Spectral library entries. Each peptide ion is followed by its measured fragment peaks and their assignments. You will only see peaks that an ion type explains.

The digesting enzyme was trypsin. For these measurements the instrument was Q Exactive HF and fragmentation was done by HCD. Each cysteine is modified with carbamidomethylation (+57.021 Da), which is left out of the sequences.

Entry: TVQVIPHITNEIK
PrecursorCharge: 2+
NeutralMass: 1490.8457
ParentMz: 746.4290
peaks:
  129.102: 261  # y1-H2O
  130.086: 103  # y1-NH3
  147.113: 211  # y1
  173.128: 682  # a2
  183.113: 66  # b2-H2O
  200.140: 190  # int. VQ-CO
  201.123: 304  # b2
  215.139: 29  # int. IT
  228.134: 382  # int. VQ
  235.120: 181  # int. PH
  244.093: 27  # int. NE
  251.150: 27  # int. HI
  260.197: 114  # y2
  311.174: 57  # b3-H2O
  327.204: 42  # int. VQV
  329.182: 911  # b3
  341.219: 70  # int. QVI
  345.140: 30  # int. TNE
  348.203: 82  # int. IPH
  400.256: 69  # a4
  410.241: 53  # b4-H2O
  428.251: 381  # b4
  449.253: 33  # int. PHIT
  458.225: 35  # int. ITNE
  476.271: 27  # y8^2
  503.285: 44  # y4
  563.296: 37  # int. PHITN
  604.331: 165  # y5
  692.337: 195  # int. PHITNE
  717.415: 119  # y6
  854.475: 91  # y7
  933.515: 52  # y8-H2O
  934.507: 85  # y8-NH3
  951.526: 1000  # y8
  1064.610: 171  # y9
  1163.681: 102  # y10
  1232.664: 30  # b11
  1274.716: 62  # y11-NH3
  1291.737: 45  # y11
Assignment confidence: 99%

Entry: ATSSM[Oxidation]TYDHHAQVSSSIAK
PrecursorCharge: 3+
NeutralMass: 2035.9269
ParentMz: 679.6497
peaks:
  129.102: 813  # y1-H2O
  130.086: 434  # y1-NH3
  136.075: 152  # Imm-Y
  145.097: 1000  # a2
  147.077: 106  # int. SS-CO
  147.113: 649  # y1
  155.081: 434  # b2-H2O
  157.060: 63  # int. SS-H2O
  161.092: 144  # int. TS-CO
  171.076: 132  # int. TS-H2O
  173.092: 633  # b2
  175.072: 106  # int. SS
  189.088: 125  # int. TS
  200.103: 99  # int. AQ
  200.139: 137  # y2-H2O
  201.123: 42  # y2-NH3
  209.103: 41  # int. HA
  218.150: 679  # y2
  235.075: 87  # int. SM[Oxidation]
  242.113: 294  # b3-H2O
  275.124: 80  # int. HH
  329.147: 120  # b4-H2O
  331.235: 93  # y3
  418.266: 103  # y4
  505.293: 68  # y5
  592.331: 219  # y6
  691.398: 168  # y7
  802.429: 50  # y8-NH3
  819.457: 168  # y8
  890.493: 311  # y9
  1027.551: 181  # y10
Assignment confidence: 99%

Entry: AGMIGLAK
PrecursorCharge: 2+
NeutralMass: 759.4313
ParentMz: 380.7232
peaks:
  129.066: 677  # b2
  129.102: 1000  # y1-H2O
  130.086: 408  # y1-NH3
  147.113: 725  # y1
  200.141: 140  # y2-H2O
  201.123: 162  # y2-NH3
  218.149: 521  # y2
  242.150: 74  # int. GLA
  260.108: 81  # b3
  284.197: 132  # int. IGL
  302.155: 122  # int. GMI
  331.235: 70  # y3
  388.254: 626  # y4
  501.341: 437  # y5
  632.382: 184  # y6
  689.401: 270  # y7
Assignment confidence: 99%